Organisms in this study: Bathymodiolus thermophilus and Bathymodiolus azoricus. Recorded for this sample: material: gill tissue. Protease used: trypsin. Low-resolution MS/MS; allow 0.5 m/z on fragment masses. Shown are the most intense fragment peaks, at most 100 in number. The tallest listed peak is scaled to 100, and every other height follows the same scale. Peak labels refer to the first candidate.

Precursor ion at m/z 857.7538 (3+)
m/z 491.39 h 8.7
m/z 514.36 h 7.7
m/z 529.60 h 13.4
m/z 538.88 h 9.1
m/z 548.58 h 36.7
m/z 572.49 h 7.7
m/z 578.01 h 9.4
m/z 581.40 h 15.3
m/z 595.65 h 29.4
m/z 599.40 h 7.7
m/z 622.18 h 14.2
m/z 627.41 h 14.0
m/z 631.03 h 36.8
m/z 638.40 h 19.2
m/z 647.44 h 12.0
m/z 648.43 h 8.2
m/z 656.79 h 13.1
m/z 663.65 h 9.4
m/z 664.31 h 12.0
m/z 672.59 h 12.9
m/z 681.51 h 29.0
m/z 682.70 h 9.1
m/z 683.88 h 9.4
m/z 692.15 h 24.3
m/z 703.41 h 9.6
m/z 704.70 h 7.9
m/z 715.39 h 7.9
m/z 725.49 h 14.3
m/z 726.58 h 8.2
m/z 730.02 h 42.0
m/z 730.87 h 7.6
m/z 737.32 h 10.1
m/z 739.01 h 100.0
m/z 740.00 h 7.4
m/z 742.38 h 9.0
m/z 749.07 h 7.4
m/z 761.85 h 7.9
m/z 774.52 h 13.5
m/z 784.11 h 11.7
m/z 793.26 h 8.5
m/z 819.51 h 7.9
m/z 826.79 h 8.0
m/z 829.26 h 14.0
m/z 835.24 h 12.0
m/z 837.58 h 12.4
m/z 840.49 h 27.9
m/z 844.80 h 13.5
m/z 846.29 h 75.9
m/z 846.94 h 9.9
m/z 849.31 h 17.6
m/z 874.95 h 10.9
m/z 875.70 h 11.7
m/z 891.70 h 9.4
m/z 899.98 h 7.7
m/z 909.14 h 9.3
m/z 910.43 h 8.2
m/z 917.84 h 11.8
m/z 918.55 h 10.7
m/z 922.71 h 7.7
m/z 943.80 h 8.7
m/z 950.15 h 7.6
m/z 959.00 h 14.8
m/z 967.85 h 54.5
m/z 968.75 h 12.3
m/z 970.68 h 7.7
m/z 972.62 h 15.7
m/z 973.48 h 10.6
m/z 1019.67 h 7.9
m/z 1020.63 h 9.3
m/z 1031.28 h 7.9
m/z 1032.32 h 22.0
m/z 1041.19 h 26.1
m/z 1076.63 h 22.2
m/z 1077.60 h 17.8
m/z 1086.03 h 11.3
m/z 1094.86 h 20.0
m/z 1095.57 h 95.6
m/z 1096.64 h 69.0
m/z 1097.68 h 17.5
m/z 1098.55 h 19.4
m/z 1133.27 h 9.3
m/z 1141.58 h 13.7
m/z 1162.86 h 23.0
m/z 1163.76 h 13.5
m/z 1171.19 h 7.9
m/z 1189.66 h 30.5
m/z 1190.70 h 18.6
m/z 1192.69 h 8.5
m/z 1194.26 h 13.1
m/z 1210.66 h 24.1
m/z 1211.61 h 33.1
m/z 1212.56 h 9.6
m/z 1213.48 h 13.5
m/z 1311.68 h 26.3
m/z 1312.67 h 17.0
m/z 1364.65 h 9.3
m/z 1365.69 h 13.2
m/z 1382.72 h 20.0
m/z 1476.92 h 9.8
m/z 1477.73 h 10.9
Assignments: 491.39 = y4; 638.40 = y5; 737.32 = y6; 1095.57 = y9; 548.58 = y9^2; 1210.66 = y10; 1311.68 = y11; 1382.72 = y12; 692.15 = y12^2; 514.36 = b5; 627.41 = b6; 774.52 = b7; 1019.67 = b10; 1076.63 = b11; 538.88 = b11^2; 1189.66 = b12; 595.65 = b12^2; 631.03 = b13^2; 681.51 = b14^2; 739.01 = b15^2; 967.85 = b19^2; 1041.19 = b20^2; 1162.86 = b22^2; 730.02 = b15-18^2; 909.14 = b18-18^2; 599.40 = a6; 1096.64 = y9+i; 1190.70 = b12+i; 1312.67 = y11+i
Candidates, best first:
- RGDGQLFTGSGIATDPNFVFNETK [0.99]
PTMs: none
Chemical formula: C113H171N31O38
Monoisotopic mass: 2570.2401 Da
Error: -0.2 ppm
Intensity explained: 48%
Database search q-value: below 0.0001
Precursor neutral mass: 2570.240 Da